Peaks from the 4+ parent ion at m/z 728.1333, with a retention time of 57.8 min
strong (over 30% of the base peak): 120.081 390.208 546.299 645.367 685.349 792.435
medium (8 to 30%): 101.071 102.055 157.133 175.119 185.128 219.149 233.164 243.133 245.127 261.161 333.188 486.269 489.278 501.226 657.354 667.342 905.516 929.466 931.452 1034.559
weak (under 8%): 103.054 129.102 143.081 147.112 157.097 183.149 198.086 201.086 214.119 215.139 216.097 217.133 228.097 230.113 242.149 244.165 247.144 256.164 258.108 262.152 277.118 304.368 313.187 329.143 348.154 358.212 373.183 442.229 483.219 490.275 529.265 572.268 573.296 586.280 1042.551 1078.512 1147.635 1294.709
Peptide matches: {"ALAGESGVPFIQSSAAEFIELFVGVGASR": "99%"}
PTMs: none; Chemical formula: C132H205N33O41; Explained intensity: 90%; Bond coverage: 21 of 28; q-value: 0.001; Measured neutral mass: 2908.504 Da
Assignments: Q immonium at 101.071 | E immonium at 102.055 | F immonium at 120.081 | GV-CO internal at 129.102 | AA internal at 143.081 | GV internal at 157.097 | a2 at 157.133 | y1 at 175.119 | b2 at 185.128 | QS-H2O internal at 198.086 | AE internal at 201.086 | GVG internal at 214.119 | IE-CO internal at 215.139 | QS internal at 216.097 | FV-CO internal at 219.149 | SAA internal at 230.113 | FI-CO internal at 233.164 | IQ internal at 242.149 | IE internal at 243.133 | y2-NH3 at 245.127 | FV internal at 247.144 | b3 at 256.164 | AGE internal at 258.108 | FI internal at 261.161 | y2 at 262.152 | EF internal at 277.118 | b4 at 313.187 | y3 at 333.188 | AEF internal at 348.154 | PFI internal at 358.212 | y4-NH3 at 373.183 | y4 at 390.208 | b5 at 442.229 | PFIQ internal at 486.269 | y5 at 489.278 | b6 at 529.265 | y6 at 546.299 | b7 at 586.280 | y7 at 645.367 | a8 at 657.354 | b8-H2O at 667.342 | b8 at 685.349 | y8 at 792.435 | y9 at 905.516 | b10 at 929.466 | y10 at 1034.559 | b11 at 1042.551 | y11 at 1147.635 | y12 at 1294.709

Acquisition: The origin of the sample is Prorocentrum donghaiense. The sample: material: cells (field phytoplankton); setting: coastal sea, dinoflagellate bloom area; extract: tryptic peptides, high-pH reversed-phase fraction. Peptides were produced with trypsin as the protease. The spectra come from Q Exactive HF, and fragmentation was by HCD.